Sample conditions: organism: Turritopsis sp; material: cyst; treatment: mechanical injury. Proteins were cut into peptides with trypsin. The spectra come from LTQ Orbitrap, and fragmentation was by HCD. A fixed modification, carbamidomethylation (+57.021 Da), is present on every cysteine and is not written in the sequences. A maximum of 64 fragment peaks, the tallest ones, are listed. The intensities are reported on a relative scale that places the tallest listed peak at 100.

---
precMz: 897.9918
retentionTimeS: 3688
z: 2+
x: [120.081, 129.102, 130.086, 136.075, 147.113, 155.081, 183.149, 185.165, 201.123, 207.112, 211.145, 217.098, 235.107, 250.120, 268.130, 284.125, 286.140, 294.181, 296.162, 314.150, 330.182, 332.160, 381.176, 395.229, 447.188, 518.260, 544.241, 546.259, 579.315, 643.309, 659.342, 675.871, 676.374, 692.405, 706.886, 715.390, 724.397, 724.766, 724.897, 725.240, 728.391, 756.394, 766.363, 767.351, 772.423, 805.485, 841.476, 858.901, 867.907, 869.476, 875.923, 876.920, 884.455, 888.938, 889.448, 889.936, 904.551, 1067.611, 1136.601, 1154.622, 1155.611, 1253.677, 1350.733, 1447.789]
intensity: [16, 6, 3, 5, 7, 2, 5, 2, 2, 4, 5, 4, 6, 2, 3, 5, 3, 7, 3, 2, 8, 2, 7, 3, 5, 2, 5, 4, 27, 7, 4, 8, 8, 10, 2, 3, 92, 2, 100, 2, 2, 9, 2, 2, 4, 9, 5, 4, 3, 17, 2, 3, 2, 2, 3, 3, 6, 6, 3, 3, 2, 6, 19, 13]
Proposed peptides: {"FSLPPGEYVILPSTFK": "almost certain"}
Mods: none | Formula: C88H131N17O23 | Measured neutral mass: 1793.969 Da
Fragment assignments:
ion	m/z
y1	147.113
y2	294.181
y3	395.229
y5	579.315
y6	692.405
y7	805.485
y8	904.551
y9	1067.611
y11	1253.677
y12	1350.733
y12^2+	675.871
y13	1447.789
y13^2+	724.397
b2	235.107
y1-H2O	129.102
y1-NH3	130.086
y13-H2O^2+	715.390
y14-NH3^2+	772.423
b2-H2O	217.098
b3-H2O	330.182
a2	207.112
internal-PG	155.081
internal-LP-CO	183.149
internal-SL	201.123
internal-LP	211.145
internal-PST-H2O	268.130
internal-PGE	284.125
internal-PST	286.140
internal-PPGE	381.176
internal-PGEY	447.188
internal-PPGEY	544.241
internal-PGEYV	546.259
internal-PPGEYV	643.309
internal-PGEYVI	659.342
imm. F	120.081
imm. Y	136.075
y12^2+ M+1	676.374
y13^2+ M+1	724.897